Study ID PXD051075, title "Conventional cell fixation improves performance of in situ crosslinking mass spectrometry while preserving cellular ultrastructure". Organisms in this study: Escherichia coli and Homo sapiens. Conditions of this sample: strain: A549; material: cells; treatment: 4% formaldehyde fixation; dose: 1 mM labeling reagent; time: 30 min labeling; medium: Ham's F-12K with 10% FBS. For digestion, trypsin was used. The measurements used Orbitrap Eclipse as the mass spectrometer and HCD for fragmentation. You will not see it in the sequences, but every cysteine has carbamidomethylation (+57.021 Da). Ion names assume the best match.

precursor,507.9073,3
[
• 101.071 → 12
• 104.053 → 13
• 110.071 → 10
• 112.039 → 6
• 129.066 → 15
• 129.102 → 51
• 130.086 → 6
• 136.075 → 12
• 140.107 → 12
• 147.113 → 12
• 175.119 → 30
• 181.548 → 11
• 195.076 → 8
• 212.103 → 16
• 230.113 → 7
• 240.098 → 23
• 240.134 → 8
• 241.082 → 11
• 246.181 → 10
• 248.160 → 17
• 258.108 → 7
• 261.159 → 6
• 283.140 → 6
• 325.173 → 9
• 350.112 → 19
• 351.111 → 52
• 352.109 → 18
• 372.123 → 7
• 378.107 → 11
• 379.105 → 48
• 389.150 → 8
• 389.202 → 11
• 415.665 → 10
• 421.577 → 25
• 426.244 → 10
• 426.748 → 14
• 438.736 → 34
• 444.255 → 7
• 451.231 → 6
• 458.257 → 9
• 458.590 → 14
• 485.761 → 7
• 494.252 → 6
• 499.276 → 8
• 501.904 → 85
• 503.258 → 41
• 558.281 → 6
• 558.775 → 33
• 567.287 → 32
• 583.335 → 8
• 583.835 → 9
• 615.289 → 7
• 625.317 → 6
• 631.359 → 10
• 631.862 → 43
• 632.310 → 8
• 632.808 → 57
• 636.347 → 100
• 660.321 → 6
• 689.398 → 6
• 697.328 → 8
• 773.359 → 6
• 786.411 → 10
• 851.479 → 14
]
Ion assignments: 501.904 p-H2O+++, 632.808 y11++, 503.258 y9++, 438.736 y8++, 558.775 y10-NH3++, 567.287 y10++, 175.119 y1, 240.098 b2-H2O, 104.053 Imm-M, 101.071 a1, 389.202 y7++, 241.082 b2-NH3, 325.173 y6++, 697.328 y12++, 389.150 b3, 632.310 y6-NH3, 372.123 b3-NH3, 230.113 a2, 258.108 b2, 494.252 y9-H2O++, 558.281 y10-H2O++
Candidates:
1. QEMQEVQSSRSGR (prob. 0.99)
Formula: C58H100N22O24S
Mass error: -0.1 ppm
Protein's organism: Homo sapiens
Neutral mass: 1520.700 Da
Stretches of unproven order: S8-G12